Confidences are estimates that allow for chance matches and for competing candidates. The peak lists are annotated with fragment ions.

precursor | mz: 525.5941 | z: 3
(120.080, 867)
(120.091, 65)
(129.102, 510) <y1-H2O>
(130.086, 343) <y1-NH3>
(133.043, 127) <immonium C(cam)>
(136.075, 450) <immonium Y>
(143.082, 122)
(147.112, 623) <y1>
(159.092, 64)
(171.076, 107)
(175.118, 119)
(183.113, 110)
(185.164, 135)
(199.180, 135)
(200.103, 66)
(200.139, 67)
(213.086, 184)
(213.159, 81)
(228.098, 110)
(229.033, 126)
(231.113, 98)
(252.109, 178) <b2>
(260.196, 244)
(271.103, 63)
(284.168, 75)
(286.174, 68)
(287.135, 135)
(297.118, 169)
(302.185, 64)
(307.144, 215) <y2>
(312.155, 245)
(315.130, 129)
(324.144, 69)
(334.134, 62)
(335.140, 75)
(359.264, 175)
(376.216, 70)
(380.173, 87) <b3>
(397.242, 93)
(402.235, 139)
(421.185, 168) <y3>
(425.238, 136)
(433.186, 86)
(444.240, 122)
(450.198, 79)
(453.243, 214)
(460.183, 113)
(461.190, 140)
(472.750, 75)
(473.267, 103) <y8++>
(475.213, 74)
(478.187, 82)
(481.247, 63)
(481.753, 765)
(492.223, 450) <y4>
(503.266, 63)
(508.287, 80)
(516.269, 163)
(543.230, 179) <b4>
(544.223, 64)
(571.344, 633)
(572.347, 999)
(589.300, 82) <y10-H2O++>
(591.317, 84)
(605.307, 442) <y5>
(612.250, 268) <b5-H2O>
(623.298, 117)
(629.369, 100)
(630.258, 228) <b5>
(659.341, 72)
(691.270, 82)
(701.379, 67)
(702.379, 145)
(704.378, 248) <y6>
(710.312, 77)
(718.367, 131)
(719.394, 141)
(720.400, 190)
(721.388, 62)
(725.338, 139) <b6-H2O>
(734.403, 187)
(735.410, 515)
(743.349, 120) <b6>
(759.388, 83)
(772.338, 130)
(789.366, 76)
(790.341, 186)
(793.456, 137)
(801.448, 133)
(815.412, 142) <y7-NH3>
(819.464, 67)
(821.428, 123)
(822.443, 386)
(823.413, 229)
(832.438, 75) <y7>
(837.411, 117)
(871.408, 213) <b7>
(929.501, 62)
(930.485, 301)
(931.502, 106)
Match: NHQYSLQVLANC(+57.02)K (confident, 99%)
Mods: carbamidomethylation on C12
Formula: C67H107N21O21S
Explained intensity: 30%
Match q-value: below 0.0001
Protein: Ras-specific guanine nucleotide-releasing factor 2 (RASGRF2, O14827)
Residues: 342-354
Organism: Homo sapiens
Residues the ladder does not order: N1-H2

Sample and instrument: The sample under study is from Homo sapiens. Recorded for this sample: material: frontal cortex; clinical group: Alzheimer's disease. Digestion enzyme: trypsin. MS instrument: Orbitrap Eclipse | fragmentation: HCD.